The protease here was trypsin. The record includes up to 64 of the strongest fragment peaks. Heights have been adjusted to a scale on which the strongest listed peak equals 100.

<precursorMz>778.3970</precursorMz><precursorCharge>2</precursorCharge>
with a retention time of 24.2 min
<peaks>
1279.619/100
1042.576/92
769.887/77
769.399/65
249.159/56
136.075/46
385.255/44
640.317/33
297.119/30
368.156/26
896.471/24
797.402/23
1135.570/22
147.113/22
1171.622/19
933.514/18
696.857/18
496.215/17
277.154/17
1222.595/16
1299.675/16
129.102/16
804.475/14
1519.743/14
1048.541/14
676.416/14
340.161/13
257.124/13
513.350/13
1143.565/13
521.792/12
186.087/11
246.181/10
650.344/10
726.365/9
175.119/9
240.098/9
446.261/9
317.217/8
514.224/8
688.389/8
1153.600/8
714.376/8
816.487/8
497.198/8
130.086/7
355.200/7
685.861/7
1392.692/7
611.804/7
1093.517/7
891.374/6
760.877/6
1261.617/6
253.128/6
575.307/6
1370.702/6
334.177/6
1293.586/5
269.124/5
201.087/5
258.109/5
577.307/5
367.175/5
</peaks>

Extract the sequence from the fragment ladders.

The neutral mass of the precursor (m/z 778.3970, 2+) is 1554.779 Da.

y series, C-terminal end first, starting from the mass of water plus a proton (19.018):
y1 147.113: +128.095 = K
y2 246.181: +99.068 = V
y3 317.217: +71.036 = A
y4 446.261: +129.044 = E
y5 575.307: +129.046 = E
y6 688.389: +113.082 = L/I
y7 816.487: +128.098 = K
y9 1042.576: +226.089 = a gap that fits E + P (order open)
y10 1171.622: +129.046 = E
y 1299.675: +128.053 = a gap that fits Q, or A + G (order open)
y 1370.702: +71.027 = A
From the end of the y ladder to the whole peptide (MH+): 185.08 = a gap that fits A + N, or G + Q (order open)

b fragments, read from the N-terminus, starting with one proton (1.007):
b2 186.087: +185.080 = a gap that fits A + N, or G + Q (order open)
b3 257.124: +71.037 = A
b 514.224: +257.100 = a gap that fits A + W, or C(+57.02) + P, or E + Q (order open)

Reading, N- to C-terminus: [gap 185.080]A[gap 128.053]E[gap 226.089]KLEEAVK (unresolved stretches are given as masses). Leu and Ile weigh the same, so both are written L.

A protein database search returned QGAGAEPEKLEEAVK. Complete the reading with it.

QG accounts for the 185.080 gap (calc. 185.080).
GA accounts for the 128.053 gap (calc. 128.059).
PE accounts for the 226.089 gap (calc. 226.095).
The whole peptide comes to 1554.789 Da, against 1554.779 measured.

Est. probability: 90%
Annotation: 129.102 -> y1-18, 130.086 -> y1-17, 147.113 -> y1, 186.087 -> b2, 201.087 -> internal AE, 240.098 -> b3-17, 246.181 -> y2, 257.124 -> b3, 258.109 -> internal GAE, 297.119 -> b4-17, 317.217 -> y3, 355.200 -> internal PEK, 367.175 -> b5-18, 368.156 -> b5-17, 446.261 -> y4, 496.215 -> b6-18, 497.198 -> b6-17, 514.224 -> b6, 521.792 -> y9^2, 575.307 -> y5, 577.307 -> y10-18^2, 650.344 -> y12^2, 685.861 -> y13^2, 688.389 -> y6, 714.376 -> y14^2, 726.365 -> internal PEKLEE, 769.399 -> parent-18^2, 769.887 -> parent-17^2, 816.487 -> y7, 1042.576 -> y9, 1093.517 -> b11-17, 1153.600 -> y10-18, 1171.622 -> y10, 1293.586 -> b13-17, 1299.675 -> y12, 1370.702 -> y13